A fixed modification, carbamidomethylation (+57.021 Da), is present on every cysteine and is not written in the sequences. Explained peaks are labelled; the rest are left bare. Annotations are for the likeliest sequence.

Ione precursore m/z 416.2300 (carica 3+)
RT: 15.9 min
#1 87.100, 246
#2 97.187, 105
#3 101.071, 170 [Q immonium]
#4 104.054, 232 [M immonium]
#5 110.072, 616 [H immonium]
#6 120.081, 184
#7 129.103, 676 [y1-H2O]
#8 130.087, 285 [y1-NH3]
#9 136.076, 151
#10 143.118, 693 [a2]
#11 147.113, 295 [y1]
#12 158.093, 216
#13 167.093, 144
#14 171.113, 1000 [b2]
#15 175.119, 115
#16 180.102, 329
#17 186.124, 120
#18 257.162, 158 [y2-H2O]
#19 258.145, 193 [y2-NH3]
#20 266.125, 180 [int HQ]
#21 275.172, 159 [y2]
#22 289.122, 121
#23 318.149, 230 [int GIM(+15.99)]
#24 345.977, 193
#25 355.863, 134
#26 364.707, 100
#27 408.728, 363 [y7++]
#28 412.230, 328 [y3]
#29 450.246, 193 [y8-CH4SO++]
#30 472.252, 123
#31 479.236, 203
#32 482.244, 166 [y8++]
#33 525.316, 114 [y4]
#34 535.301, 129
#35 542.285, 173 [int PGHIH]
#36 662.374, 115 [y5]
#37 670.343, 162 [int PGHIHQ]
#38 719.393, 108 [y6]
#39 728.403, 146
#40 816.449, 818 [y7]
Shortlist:
- IGIM(+15.99)PGHIHQK (confidence 0.99)
Modifications: oxidation on M4
Chemical formula: C55H91N17O14S
Theoretical neutral mass: 1245.6652 Da
Mass error: +2.4 ppm
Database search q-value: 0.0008

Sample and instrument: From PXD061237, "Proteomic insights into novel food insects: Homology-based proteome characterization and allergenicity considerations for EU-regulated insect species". Experimental condition: material: dried whole insect powder. Digestion protease: trypsin. The instrument in this experiment was Q Exactive HF.